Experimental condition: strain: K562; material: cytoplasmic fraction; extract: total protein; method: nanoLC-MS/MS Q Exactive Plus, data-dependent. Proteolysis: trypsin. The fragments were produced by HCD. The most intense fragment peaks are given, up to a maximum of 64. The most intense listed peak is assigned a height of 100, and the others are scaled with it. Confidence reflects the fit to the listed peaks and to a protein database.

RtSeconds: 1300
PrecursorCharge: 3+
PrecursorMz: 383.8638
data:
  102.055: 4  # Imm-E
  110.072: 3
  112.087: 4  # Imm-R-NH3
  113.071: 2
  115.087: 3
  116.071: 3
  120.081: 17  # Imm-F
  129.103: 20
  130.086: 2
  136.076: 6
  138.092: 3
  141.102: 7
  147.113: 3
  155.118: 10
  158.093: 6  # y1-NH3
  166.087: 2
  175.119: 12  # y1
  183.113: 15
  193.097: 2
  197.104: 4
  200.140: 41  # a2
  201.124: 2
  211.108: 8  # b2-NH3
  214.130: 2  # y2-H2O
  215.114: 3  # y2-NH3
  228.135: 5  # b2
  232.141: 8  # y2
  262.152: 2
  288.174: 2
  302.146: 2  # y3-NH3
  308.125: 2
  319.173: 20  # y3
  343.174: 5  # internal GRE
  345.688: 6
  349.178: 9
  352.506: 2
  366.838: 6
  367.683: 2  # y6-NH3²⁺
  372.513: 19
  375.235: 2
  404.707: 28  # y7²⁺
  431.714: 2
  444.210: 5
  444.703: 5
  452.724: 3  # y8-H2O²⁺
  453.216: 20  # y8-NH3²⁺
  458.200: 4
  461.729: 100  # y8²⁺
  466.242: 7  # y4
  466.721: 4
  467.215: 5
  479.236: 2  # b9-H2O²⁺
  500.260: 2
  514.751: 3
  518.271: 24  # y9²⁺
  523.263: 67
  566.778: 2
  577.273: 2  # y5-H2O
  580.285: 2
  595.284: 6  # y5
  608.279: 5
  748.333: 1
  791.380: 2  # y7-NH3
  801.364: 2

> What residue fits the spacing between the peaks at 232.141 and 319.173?
Subtraction gives 87.032, which matches the residue mass of serine (S) (87.032).

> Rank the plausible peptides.
NLNGREFSGR (prob. 0.99)

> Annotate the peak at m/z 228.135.
The identity of the m/z 228.135 peak is b2: the first 2 residues (NL), charge 1+.

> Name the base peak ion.
m/z 461.729 is due to y8²⁺, that is, the last 8 residues (NGREFSGR), charge 2+.